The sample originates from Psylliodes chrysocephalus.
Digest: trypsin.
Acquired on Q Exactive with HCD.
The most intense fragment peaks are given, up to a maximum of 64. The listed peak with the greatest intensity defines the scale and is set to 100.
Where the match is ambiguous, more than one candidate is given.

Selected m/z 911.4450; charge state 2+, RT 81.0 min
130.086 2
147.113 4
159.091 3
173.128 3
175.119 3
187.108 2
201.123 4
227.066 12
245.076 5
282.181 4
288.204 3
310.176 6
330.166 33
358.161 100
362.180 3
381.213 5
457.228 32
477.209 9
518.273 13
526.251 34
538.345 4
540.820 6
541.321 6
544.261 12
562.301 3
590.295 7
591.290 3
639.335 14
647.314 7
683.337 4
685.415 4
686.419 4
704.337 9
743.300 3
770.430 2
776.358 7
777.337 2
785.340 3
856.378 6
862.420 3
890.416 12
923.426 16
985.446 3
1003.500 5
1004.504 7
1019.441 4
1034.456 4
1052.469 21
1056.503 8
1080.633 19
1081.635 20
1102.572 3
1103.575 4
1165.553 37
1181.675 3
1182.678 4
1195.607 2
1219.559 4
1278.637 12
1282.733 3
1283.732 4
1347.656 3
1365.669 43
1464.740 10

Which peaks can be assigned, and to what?
y1 +K 147.113; y2 +Y 310.176; y3 +A 381.213; y4 +H 518.273; y5 +E 647.314; y6 +E 776.358; y7 +F 923.426; y8 +E 1052.469; y9 +L 1165.553; y10 +I 1278.637; y11 +S 1365.669; y11^2 683.337; y12 +V 1464.740; b2 +(ac)-SD 245.076; b3 +L 358.161; b4 +V 457.228; b5 +S 544.261; b7 +IL 770.430; y1-NH3 130.086; y8-H2O 1034.456; y11-H2O 1347.656; b2-H2O 227.066; b5-H2O 526.251; b6-H2O 639.335; a3 330.166; internal SI-CO 173.128; internal VS 187.108; internal SI 201.123

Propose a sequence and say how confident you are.
(ac)-SDLVSILEFEEHAYK (very strong)

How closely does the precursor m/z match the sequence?
Since the calculated m/z is 911.4489, the error works out to -4.3 ppm.

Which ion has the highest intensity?
The signal at m/z 358.161 corresponds to b3, namely the first 3 residues (SDL), charge 1+.